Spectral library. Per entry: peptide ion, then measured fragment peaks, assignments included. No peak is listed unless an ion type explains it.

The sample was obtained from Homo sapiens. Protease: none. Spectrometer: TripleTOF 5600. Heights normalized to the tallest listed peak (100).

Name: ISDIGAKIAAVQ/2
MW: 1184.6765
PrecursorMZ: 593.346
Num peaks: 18
147.077 89 y1
201.124 59 b2
229.122 18 y2-NH3
246.147 46 y2
298.144 42 b3-H2O
316.151 74 b3
384.261 14 internal AKIA
401.241 36 a4
429.228 17 b4
557.282 19 b6
685.388 22 b7
740.427 16 y8-NH3
757.454 100 y8
869.514 34 b9
940.548 41 b10
985.573 39 y10
1039.602 98 b11
1072.597 25 y11
Reliability: confident, 99%

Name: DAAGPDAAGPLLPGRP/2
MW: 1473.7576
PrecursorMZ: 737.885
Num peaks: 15
187.071 9 b2
270.107 12 internal GPD
329.189 8 y3
409.222 8 y4-NH3
412.185 8 b5
426.243 100 y4
539.332 7 y5
598.254 7 b7
749.467 9 y7
806.491 26 y8
877.529 17 y9
948.569 9 y10
1049.528 14 b12
1160.633 8 y12
1217.664 12 y13
Reliability: confident, 99%

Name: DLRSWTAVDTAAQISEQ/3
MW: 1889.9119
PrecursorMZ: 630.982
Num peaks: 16
130.048 39 y1-NH3
147.076 32 y1
258.110 32 y2-H2O
363.156 27 y3
476.237 25 y4
658.339 23 b5
675.330 37 y6
741.370 20 b6-H2O
759.380 49 b6
830.396 40 y8-NH3
830.416 63 b7
929.489 100 b8
1044.498 45 y10-NH3
1044.519 29 b9
1127.533 53 b10-H2O
1145.560 60 b10
Reliability: confident, 99%

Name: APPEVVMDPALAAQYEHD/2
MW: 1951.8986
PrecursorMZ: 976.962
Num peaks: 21
136.074 41 immonium Y
141.102 60 a2
169.098 100 b2
271.103 83 y2
324.159 84 internal PPE
367.197 47 a4
395.194 69 b4
423.227 48 internal PPEV
425.239 58 internal PEVV
494.264 75 b5
563.215 34 y4
593.332 69 b6
674.240 33 y5-NH3
691.265 31 y5
839.397 36 b8
941.456 36 y17++
946.441 31 y8
1114.515 94 y10
1229.536 48 y11
1360.610 44 y12
1459.650 31 y13
Reliability: confident, 99%